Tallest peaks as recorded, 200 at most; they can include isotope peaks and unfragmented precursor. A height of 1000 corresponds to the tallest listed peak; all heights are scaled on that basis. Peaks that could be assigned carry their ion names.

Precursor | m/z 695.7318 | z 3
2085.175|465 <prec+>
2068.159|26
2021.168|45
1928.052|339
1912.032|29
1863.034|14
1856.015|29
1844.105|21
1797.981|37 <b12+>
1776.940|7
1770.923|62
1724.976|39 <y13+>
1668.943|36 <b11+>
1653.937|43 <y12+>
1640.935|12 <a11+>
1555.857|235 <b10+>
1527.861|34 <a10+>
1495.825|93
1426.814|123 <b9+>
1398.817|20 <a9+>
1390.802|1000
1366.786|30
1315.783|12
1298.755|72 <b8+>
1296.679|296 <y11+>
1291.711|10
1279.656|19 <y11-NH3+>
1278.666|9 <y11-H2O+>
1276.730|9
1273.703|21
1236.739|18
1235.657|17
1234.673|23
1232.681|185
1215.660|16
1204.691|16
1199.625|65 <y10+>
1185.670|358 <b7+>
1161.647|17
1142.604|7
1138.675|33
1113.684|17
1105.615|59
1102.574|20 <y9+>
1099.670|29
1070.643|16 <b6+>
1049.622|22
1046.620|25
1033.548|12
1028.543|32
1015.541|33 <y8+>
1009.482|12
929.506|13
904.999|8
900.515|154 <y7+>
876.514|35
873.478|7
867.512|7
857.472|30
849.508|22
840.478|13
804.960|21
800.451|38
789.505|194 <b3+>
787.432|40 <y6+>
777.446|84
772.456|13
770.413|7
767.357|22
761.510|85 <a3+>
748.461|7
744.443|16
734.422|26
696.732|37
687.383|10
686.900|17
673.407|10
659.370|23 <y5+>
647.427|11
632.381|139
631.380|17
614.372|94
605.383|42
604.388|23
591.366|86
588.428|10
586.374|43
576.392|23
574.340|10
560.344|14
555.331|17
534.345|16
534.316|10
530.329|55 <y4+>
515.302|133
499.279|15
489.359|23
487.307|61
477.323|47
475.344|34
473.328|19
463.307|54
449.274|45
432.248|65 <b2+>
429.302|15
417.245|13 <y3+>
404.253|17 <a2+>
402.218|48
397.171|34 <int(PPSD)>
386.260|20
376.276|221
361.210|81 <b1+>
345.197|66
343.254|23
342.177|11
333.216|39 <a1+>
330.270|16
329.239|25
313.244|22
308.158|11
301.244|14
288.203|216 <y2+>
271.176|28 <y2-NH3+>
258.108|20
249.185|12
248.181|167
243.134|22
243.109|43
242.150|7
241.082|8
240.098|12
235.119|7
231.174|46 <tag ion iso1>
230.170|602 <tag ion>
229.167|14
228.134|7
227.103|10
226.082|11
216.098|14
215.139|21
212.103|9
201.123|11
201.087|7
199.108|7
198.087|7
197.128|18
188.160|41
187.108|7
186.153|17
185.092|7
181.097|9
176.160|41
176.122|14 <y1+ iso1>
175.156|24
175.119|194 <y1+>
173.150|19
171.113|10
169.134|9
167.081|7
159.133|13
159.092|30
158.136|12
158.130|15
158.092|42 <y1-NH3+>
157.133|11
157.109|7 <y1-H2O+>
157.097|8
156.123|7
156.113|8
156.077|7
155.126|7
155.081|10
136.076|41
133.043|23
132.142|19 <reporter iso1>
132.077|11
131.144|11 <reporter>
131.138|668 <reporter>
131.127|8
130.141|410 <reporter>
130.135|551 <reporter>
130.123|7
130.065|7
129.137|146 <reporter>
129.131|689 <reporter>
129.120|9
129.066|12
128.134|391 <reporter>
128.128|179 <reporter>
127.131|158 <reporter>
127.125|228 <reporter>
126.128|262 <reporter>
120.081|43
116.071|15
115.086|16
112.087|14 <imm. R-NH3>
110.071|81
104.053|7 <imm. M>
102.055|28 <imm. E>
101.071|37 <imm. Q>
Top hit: [+229.1629]-MAK[+229.1629]PPSDIQEIELR - near certain, 99%
Modifications: a TMT 6/10/11-plex tag on the N-terminus and a TMT 6/10/11-plex tag on K3
Error: +1.4 ppm
Share of listed intensity explained: 59%
Backbone bonds with an ion: 13 of 13
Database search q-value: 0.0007
Measured neutral mass: 2084.174 Da
Order taken from the database: none

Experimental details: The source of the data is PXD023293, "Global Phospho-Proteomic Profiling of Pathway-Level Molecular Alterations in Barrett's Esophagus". The sample was prepared from Homo sapiens. Recorded for this sample: material: esophageal biopsy; multiplexed: Barrett's esophagus, paired adjacent normal and non-Barrett's control biopsies. Digestion of the proteins employed trypsin. Measured on Q Exactive HF-X. Where isotope peaks gave a fragment's charge, it was converted to its singly charged m/z.